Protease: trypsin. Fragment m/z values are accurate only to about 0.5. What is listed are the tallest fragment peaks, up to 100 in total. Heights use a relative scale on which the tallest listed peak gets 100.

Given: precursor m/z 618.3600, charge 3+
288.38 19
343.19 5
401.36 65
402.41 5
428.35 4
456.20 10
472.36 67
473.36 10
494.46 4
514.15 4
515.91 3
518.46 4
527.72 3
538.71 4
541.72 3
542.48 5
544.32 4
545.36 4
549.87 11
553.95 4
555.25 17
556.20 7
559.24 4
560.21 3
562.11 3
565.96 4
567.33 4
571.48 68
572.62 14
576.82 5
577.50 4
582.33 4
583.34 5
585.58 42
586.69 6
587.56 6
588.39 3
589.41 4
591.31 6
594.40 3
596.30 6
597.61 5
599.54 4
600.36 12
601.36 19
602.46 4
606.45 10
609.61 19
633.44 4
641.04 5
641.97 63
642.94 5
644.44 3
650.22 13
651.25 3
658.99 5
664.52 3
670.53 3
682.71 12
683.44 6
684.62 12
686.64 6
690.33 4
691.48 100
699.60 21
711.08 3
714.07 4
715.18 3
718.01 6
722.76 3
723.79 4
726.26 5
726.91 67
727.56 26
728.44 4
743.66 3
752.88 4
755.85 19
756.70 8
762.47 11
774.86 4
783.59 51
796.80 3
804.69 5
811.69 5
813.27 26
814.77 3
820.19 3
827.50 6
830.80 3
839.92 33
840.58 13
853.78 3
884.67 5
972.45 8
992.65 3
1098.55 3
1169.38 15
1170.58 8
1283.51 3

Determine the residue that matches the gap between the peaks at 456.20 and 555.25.
That is a gap of 99.05, so it matches valine (V) (residue mass 99.07).

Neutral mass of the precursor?
1852.058 Da, which is the difference m/z − 1.00728 multiplied by 3.

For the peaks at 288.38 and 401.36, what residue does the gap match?
Gap of 112.98 observed, consistent with residue mass 113.08 for leucine or isoleucine (L/I).

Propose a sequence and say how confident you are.
DLNLVQQSAEALVAILR (0.90)

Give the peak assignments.
288.38,y2
343.19,b3
401.36,y3
402.41,y3 iso1
456.20,b4
472.36,y4
473.36,y4 iso1
549.87,b10(2+)
555.25,b5
556.20,b5 iso1
571.48,y5
572.62,y5 iso1
585.58,b11(2+)
641.97,b12(2+)
650.22,y12(2+)
682.71,b13-H2O(2+)
683.44,b6
684.62,y6
691.48,b13(2+)
699.60,y13(2+)
726.91,b14(2+)
755.85,y14(2+) or y7
783.59,b15(2+)
813.27,y15(2+)
839.92,b16(2+)
884.67,y8
1098.55,b10

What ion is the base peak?
The ion b13(2+) accounts for m/z 691.48: the first 13 residues (DLNLVQQSAEALV), charge 2+.

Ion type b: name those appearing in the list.
b3, b4, b5, b6, b10, b11, b12, b13, b14, b15 and b16.